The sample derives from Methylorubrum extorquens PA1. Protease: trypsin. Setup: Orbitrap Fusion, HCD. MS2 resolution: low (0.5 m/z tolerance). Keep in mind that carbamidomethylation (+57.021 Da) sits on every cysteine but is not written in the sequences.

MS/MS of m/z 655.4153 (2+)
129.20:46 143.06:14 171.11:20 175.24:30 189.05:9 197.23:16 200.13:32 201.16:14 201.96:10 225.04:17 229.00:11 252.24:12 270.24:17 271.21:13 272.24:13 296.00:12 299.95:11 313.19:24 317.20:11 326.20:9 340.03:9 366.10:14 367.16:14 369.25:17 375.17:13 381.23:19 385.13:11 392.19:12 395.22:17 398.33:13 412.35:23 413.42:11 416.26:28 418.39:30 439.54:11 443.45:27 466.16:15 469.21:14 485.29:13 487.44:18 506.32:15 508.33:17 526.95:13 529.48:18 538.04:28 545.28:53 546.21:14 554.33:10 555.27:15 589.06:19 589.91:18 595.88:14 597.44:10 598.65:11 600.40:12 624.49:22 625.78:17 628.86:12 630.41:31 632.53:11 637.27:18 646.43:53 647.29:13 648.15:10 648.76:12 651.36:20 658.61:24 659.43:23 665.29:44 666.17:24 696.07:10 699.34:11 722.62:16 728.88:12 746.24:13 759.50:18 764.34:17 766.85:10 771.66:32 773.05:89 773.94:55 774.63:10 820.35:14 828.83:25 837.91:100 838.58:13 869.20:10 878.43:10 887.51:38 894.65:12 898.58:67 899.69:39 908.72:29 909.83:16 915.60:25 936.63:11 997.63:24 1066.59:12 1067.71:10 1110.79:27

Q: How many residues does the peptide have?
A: A total of 13 residues.

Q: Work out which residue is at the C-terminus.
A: Lysine (K).

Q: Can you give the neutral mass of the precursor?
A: It is 1308.816 Da, since (m/z − 1.00728) × 2 gives that value.

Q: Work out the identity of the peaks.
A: 416.26 y(4), 898.58 y(9), 997.63 y(10), 1110.79 y(11), 200.13 b(2), 313.19 b(3), 412.35 b(4), 894.65 b(9), 129.20 y(1)-H2O, 395.22 b(4)-NH3, 469.21 b(5) or y(5)-H2O, 646.43 precursor-H2O(2+), 899.69 y(9) isotope

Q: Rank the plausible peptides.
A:
1) AKLVGLIQAPATK - 0.99

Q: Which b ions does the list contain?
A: b2, b3, b4 and b9.

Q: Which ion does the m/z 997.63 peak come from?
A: That peak, m/z 997.63, is y(10): the last 10 residues (VGLIQAPATK), charge 1+.

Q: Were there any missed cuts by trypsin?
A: missed=1; after K2.